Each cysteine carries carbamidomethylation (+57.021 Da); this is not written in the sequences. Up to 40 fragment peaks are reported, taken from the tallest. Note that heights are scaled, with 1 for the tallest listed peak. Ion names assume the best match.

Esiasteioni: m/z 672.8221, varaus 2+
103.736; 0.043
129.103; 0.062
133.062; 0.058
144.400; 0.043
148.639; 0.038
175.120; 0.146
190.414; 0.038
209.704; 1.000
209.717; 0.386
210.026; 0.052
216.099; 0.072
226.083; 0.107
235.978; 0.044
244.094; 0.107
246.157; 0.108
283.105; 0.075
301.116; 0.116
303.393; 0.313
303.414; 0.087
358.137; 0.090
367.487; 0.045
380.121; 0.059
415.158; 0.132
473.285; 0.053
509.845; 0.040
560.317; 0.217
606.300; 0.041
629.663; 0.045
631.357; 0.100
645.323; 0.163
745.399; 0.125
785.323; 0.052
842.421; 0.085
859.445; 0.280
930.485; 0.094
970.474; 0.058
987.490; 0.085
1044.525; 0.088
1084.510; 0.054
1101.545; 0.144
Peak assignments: y1 = 175.120, y2 = 246.157, y4 = 473.285, y5 = 560.317, y6 = 631.357, y7 = 745.399, y8 = 859.445, y9 = 930.485, y11 = 1044.525, y12 = 1101.545, b2 = 244.094, b3 = 301.116, b4 = 358.137, b5 = 415.158, b9 = 785.323, y8-NH3 = 842.421, y10-NH3 = 970.474, y12-NH3 = 1084.510, y13-H2O 2+ = 606.300, b2-H2O = 226.083, b3-H2O = 283.105, a2 = 216.099
Hits: {"(fo)-SQGGGANNASNLAR": 0.85, "other": 0.15}
Chemical formula: C51H85N21O22
Matched intensity: 47%
Cleavages seen: 11 of 13
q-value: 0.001
Neutral mass: 1343.630 Da
Order not shown by the fragments: S1-Q2, N11-L12

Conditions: The biological material was derived from Drosophila melanogaster. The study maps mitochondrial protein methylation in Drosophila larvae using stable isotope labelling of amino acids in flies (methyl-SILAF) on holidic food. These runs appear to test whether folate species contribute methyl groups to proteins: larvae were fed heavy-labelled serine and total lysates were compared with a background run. The sample was digested using trypsin. Frag. method: HCD.